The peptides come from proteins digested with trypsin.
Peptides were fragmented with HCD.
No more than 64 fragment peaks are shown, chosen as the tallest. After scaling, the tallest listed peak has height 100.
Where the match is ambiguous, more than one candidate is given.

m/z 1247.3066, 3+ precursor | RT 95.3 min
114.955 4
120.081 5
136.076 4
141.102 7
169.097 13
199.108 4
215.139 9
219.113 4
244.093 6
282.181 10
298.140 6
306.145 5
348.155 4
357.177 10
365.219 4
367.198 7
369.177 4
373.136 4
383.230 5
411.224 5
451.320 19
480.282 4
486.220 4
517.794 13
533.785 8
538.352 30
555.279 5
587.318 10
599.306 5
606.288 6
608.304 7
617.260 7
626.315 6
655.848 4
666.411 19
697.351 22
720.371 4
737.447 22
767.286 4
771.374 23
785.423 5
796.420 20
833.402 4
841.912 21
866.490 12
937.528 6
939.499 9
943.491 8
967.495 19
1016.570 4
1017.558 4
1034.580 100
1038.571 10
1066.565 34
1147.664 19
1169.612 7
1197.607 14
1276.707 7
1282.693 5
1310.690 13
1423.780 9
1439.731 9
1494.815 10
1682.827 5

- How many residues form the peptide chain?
  It has 31 residues.

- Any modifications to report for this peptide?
  Yes, the peptide bears a TMTpro tag on K31.

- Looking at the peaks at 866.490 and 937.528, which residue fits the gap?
  The spacing of 71.038 matches alanine (A), whose residue mass is 71.037.

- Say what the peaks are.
  451.320 (y1); 538.352 (y2); 666.411 (y3); 737.447 (y4); 866.490 (y5); 937.528 (y6); 1034.580 (y7); 517.794 (y7²⁺); 1147.664 (y8); 1276.707 (y9); 1423.780 (y10); 1494.815 (y11); 771.374 (b7); 967.495 (b9); 1066.565 (b10); 533.785 (b10²⁺); 1197.607 (b11); 599.306 (b11²⁺); 1310.690 (b12); 655.848 (b12²⁺); 1439.731 (b13); 720.371 (b13²⁺); 1682.827 (b15); 841.912 (b15²⁺); 1016.570 (y7-H2O); 1017.558 (y7-NH3); 833.402 (b15-NH3²⁺); 939.499 (a9); 1038.571 (a10); 1169.612 (a11); 1282.693 (a12); 141.102 (PA-CO internal); 169.097 (PA internal); 219.113 (AF internal); 244.093 (EN internal); 282.181 (LPA internal); 298.140 (PAE internal); 348.155 (AFE internal); 357.177 (LEN internal); 369.177 (PAEA internal); 373.136 (ENE internal); 411.224 (ELPA internal); 486.220 (LENE internal); 120.081 (imm(F)); 136.076 (imm(Y))

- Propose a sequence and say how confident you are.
  SAIRDNNPVVMLENELMYGVAFELPAEAQSK[TMTpro]
Estimated confidence: near certain
Lower-ranked matches: none found

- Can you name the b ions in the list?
  b7, b9, b10, b11, b12, b13 and b15.

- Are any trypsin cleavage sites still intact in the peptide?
  The number of missed sites is 1: after R4.